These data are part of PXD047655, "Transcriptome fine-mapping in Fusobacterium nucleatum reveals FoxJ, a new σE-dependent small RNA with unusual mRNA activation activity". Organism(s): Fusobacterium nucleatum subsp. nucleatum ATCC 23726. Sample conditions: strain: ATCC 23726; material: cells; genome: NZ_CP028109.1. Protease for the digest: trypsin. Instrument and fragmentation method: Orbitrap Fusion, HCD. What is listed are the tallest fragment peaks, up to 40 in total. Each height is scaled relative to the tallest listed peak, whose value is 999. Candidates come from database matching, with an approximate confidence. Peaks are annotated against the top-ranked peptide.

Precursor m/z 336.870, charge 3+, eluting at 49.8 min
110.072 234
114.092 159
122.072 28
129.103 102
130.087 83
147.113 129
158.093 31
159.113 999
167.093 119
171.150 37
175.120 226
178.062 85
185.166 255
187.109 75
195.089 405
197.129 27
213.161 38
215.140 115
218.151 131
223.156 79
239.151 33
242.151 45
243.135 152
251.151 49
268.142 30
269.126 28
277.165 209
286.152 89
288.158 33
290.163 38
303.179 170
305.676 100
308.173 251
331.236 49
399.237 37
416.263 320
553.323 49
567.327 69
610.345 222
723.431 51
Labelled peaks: 110.072 is Imm-H, 158.093 is y1-NH3, 159.113 is a2, 167.093 is internal-GH-CO, 175.120 is y1, 185.166 is internal-VL-CO, 187.109 is b2, 195.089 is internal-GH, 213.161 is internal-VL, 223.156 is internal-HI-CO, 242.151 is internal-IQ, 251.151 is internal-HI, 277.165 is y4 2+, 286.152 is y2-NH3, 303.179 is y2, 305.676 is y5 2+, 308.173 is internal-LGH, 399.237 is y3-NH3, 416.263 is y3, 553.323 is y4, 610.345 is y5, 723.431 is y6
Call: SVVLGHIQR - very strong
Theoretical neutral mass: 1007.5876 Da; Bond coverage: 7 of 8; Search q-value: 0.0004; Taxon: Fusobacterium nucleatum; Neutral mass: 1007.588 Da; Residues whose order the peaks leave open: S1-V2